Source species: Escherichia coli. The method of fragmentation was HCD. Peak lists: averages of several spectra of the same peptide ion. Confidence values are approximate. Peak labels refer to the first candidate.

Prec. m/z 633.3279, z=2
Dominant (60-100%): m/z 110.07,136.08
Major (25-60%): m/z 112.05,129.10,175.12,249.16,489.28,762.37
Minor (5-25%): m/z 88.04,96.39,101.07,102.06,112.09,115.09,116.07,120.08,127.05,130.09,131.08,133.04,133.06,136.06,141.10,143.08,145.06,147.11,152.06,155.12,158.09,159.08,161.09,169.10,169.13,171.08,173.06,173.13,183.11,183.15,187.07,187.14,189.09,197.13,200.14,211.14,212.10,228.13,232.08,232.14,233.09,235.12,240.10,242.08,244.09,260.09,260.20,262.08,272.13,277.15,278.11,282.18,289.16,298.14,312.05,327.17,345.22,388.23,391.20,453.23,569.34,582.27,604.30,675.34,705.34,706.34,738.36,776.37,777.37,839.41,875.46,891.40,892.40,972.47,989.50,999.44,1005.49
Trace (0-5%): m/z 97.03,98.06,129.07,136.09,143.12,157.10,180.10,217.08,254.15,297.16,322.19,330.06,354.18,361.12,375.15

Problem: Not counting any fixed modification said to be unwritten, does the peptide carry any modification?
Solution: No, nothing to report.

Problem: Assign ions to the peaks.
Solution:
  175.12 y1 +R
  289.16 y2 +N
  388.23 y3 +V
  489.28 y4 +T
  604.30 y5 +D
  675.34 y6 +A
  762.37 y7 +S
  875.46 y8 +L
  989.50 y9 +N
  277.15 b2 +IY
  391.20 b3 +N
  777.37 b7
  158.09 y1-NH3
  272.13 y2-NH3
  972.47 y9-NH3
  249.16 a2
  375.15 int. SADT
  88.04 D immonium
  112.09 R-NH3 immonium
  136.08 Y immonium

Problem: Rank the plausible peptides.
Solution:
* IYNLSADTVNR - 0.99

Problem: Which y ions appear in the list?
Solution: y1, y2, y3, y4, y5, y6, y7, y8 and y9.

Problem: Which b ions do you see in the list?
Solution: b2, b3 and b7.